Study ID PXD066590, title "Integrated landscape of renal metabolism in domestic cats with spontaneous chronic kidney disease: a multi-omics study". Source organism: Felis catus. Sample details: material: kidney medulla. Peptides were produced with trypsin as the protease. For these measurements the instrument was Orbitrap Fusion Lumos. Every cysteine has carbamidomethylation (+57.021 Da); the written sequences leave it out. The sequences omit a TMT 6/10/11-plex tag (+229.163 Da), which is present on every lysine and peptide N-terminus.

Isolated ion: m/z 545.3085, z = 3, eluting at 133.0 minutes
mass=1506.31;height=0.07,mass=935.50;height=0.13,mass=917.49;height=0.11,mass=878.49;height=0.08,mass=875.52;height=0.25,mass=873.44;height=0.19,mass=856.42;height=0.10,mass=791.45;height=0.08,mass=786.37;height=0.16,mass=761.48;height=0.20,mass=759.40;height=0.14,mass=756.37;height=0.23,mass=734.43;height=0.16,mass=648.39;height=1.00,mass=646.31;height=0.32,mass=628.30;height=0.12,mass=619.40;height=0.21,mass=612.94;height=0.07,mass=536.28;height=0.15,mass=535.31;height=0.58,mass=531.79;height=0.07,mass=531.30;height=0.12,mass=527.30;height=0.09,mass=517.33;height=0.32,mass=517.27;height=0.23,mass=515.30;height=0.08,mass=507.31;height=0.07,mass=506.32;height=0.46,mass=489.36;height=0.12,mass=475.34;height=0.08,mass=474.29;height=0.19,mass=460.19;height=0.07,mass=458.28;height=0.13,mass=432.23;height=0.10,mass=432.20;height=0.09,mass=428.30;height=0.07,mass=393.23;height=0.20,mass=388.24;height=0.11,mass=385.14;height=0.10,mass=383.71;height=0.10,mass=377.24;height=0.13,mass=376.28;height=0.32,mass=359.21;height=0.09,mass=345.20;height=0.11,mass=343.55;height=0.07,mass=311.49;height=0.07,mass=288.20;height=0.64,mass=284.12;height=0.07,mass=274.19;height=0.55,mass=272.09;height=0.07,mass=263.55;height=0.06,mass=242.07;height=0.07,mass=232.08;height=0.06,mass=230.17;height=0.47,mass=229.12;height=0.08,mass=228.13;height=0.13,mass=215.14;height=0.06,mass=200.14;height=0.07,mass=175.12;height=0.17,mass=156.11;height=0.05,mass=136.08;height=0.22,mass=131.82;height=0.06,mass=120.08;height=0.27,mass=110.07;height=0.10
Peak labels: 175.12 is y1; 288.20 is y2; 517.27 is y5; 646.31 is y6; 759.40 is y7; 873.44 is y8; 388.24 is b2; 535.31 is b3; 648.39 is b4; 761.48 is b5; 875.52 is b6; 628.30 is y6-H2O; 856.42 is y8-NH3; 507.31 is a3; 120.08 is F immonium; 230.17 is tag ion
Candidate: GTFLINLEGGDIR [99%]
Elemental formula: C70[13C]4H121N18[15N]O22
Calculated monoisotopic mass: 1632.9038 Da
Error: -0.1 ppm
Explained intensity: 44%
Source protein: isoleucine--tRNA ligase (IARS2, A0ABI7W322)
Position in protein: 985-997
Taxon: Felis catus
Observed mass: 1632.904 Da
Residues the ladder does not order: G1-T2, G9-D11